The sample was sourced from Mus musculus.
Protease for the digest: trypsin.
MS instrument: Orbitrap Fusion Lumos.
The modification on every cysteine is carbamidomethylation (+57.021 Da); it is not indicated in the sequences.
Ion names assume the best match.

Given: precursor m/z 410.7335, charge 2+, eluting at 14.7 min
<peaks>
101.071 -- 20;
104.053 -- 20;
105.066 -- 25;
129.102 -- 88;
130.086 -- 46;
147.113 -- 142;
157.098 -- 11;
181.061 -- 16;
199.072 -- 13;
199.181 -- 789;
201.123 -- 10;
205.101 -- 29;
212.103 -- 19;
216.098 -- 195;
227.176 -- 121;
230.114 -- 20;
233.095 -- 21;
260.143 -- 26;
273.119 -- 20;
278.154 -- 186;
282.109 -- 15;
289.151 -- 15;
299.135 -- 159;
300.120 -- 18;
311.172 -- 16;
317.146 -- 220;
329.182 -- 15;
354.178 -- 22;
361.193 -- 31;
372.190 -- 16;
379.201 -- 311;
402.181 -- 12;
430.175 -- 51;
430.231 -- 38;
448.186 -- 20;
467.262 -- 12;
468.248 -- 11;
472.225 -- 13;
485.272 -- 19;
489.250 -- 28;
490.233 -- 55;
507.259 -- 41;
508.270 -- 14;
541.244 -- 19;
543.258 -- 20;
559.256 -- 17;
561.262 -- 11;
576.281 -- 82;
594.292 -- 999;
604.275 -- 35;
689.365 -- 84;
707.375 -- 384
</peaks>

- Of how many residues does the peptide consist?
  7 residues in total.

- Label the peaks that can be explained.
  147.113 y1 +K, 278.154 y2 +M, 379.201 y3 +T, 507.259 y4 +Q, 594.292 y5 +S, 707.375 y6 +L, 227.176 b2 +LL, 129.102 y1-H2O, 130.086 y1-NH3, 260.143 y2-H2O, 361.193 y3-H2O, 489.250 y4-H2O, 490.233 y4-NH3, 576.281 y5-H2O, 689.365 y6-H2O, 199.181 a2, 201.123 int LS, 205.101 int TM-CO, 212.103 int QT-H2O, 216.098 int SQ, 230.114 int QT, 233.095 int TM, 299.135 int SQT-H2O, 311.172 int LSQ-H2O, 317.146 int SQT, 329.182 int LSQ, 430.231 int LSQT, 448.186 int SQTM, 101.071 immonium Q, 104.053 immonium M

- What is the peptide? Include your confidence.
  LLSQTMK (prob. 0.99)

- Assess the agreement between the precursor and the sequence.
  That is an error of 0.0 ppm, since the calculated m/z is 410.7335.

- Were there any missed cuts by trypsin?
  No site was missed.

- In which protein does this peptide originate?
  Lipopolysaccharide-responsive and beige-like anchor protein (Lrba, Q9ESE1), residues 1887 to 1893.

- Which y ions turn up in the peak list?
  y1, y2, y3, y4, y5 and y6.